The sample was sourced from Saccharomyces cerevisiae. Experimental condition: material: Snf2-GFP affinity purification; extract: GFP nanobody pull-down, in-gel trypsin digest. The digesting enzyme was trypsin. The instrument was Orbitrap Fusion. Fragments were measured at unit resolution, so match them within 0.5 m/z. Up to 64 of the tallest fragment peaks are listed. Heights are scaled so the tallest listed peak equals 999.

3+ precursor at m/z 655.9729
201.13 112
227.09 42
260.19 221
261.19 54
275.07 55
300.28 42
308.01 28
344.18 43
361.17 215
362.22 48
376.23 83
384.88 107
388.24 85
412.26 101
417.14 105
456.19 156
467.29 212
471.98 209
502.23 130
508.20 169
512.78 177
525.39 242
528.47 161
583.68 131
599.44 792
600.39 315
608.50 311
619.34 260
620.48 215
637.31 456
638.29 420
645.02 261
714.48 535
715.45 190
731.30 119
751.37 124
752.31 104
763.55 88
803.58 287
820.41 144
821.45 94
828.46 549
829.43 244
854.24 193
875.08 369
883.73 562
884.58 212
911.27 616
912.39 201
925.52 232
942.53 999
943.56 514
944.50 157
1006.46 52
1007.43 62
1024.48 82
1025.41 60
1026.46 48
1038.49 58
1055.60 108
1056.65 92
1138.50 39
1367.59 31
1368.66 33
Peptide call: SIC(+57.02)FENC(+57.02)LNNDPEILK (confidence 99%)
Monoisotopic mass: 1964.8972 Da | Mass error: -0.2 ppm | Matched intensity: 74% | Cleavages seen: 12 of 15 | Protein match: SWI/SNF chromatin-remodeling complex subunit SWI1 (SWI1, P09547) | Protein positions: 1252-1267 | Protein's organism: Saccharomyces cerevisiae | Neutral mass: 1964.897 Da
Fragment ions: 201.13 b2+, 260.19 y2+, 300.28 y5++, 344.18 b3-NH3+, 361.17 b3+, 362.22 b3+ isotope, 376.23 b6++, 456.19 b7++, 471.98 y8++, 502.23 y4+, 508.20 b4+, 512.78 b8++, 528.47 y9++, 599.44 y5+, 600.39 y5+ isotope, 608.50 y10++, 619.34 b5-H2O+, 637.31 b5+, 714.48 y6+, 715.45 y6+ isotope, 751.37 b6+, 803.58 y13++, 828.46 y7+, 829.43 y7+ isotope, 854.24 b14++, 883.73 y14++, 911.27 b7+, 912.39 b7+ isotope, 925.52 y8-NH3+, 942.53 y8+, 943.56 y8+ isotope, 1006.46 b8-H2O+, 1007.43 b8-NH3+, 1024.48 b8+, 1025.41 b8+ isotope, 1038.49 y9-NH3+, 1055.60 y9+, 1056.65 y9+ isotope, 1138.50 b9+, 1367.59 b11+